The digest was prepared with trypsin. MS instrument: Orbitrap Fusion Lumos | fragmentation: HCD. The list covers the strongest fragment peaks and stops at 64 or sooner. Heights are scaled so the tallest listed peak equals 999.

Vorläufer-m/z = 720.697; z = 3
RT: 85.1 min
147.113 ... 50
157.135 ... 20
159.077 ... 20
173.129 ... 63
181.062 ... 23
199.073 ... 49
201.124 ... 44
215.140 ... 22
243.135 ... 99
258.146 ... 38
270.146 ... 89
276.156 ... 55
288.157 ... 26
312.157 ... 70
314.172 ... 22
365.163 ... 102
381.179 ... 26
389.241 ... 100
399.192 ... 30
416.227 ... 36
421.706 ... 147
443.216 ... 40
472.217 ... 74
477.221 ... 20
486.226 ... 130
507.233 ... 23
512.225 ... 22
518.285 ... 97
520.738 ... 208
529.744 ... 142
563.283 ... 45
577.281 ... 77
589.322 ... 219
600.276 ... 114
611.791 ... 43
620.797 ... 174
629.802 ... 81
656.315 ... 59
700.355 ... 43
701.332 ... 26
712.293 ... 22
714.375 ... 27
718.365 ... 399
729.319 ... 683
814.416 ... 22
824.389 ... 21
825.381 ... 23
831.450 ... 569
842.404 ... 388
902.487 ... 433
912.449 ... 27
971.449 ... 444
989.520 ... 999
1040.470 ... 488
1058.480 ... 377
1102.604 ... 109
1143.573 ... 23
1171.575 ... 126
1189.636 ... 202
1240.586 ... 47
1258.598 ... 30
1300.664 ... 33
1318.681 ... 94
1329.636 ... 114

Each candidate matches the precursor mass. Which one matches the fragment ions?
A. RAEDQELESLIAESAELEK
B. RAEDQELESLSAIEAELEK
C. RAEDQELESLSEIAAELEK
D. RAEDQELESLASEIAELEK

Chosen: B (RAEDQELESLSAIEAELEK). Matched fragment ions of the b and y series: 20 for A, 27 for B, 23 for C and 23 for D.

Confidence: firm, 99%
What each peak is: {"y1": 147.11, "int. SA": 159.08, "int. SL-28": 173.13, "int. SL": 201.12, "int. EL-28": 215.14, "int. EL": 243.14, "y2-18": 258.15, "int. SLS-18": 270.15, "y2": 276.16, "int. SLS": 288.16, "int. AIE": 314.17, "b6^2": 365.16, "y3": 389.24, "y7^2": 416.23, "b7^2": 421.71, "int. IEAE": 443.22, "b4": 472.22, "b8-18^2": 477.22, "b8^2": 486.23, "y4": 518.29, "b9-18^2": 520.74, "b9^2": 529.74, "b10-18^2": 577.28, "y5": 589.32, "b5": 600.28, "b11-18^2": 620.80, "b11^2": 629.80, "b12-18^2": 656.32, "y6-18": 700.36, "y6-17": 701.33, "b6-17": 712.29, "y6": 718.37, "b6": 729.32, "y7-17": 814.42, "b7-18": 824.39, "b7-17": 825.38, "y7": 831.45, "b7": 842.40, "y8": 902.49, "b8": 971.45, "y9": 989.52, "b9-18": 1040.47, "b9": 1058.48, "y10": 1102.60, "a10": 1143.57, "b10": 1171.58, "y11": 1189.64, "b11-18": 1240.59, "b11": 1258.60, "y12-18": 1300.66, "y12": 1318.68, "b12": 1329.64}